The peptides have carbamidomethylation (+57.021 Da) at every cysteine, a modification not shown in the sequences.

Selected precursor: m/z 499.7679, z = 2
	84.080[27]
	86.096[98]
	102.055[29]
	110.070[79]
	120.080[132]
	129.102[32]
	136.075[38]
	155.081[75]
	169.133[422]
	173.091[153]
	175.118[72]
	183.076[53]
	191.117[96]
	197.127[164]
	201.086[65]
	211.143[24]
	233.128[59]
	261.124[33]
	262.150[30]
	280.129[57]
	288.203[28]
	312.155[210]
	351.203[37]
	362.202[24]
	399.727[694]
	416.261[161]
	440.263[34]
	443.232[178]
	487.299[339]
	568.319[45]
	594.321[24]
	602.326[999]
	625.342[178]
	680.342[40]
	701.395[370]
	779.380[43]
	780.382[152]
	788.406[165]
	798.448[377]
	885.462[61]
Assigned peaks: y6 at 602.326, y8^2+ at 399.727, int PV-CO at 169.133, y8 at 798.448, y7 at 701.395, y5 at 487.299, int PVD at 312.155, int PV at 197.127, y4 at 416.261, a2 at 173.091, imm. L/I at 86.096, y1 at 175.118, b2 at 201.086, b3-H2O at 280.129, b2-H2O at 183.076, y7^2+ at 351.203, a1 at 102.055, y2 at 288.203
Potential peptides:
#1 EAPVDAGAIR: firm
Mods: none; Calculated mass: 997.5193 Da; Share of listed intensity explained: 73%; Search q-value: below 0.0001; Source protein: non-specific serine/threonine protein kinase (ROP33, S8GP43); Residues: 264-273; Taxon: Toxoplasma gondii; Measured neutral mass: 997.521 Da; Residues whose order the peaks leave open: E1-A2, G7-A8
Probably mixed in: IPYGGAAPPR/2 at m/z 499.77, with b2 at 211.143, y4 at 440.263, y6 at 568.319, y7 at 625.342, y8 at 788.406, y9 at 885.462

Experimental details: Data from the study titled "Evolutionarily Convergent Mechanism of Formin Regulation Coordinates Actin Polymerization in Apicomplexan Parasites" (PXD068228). This sample is of Toxoplasma gondii ME49 origin. Digestion protease: trypsin. Instrument for these spectra: Orbitrap Eclipse.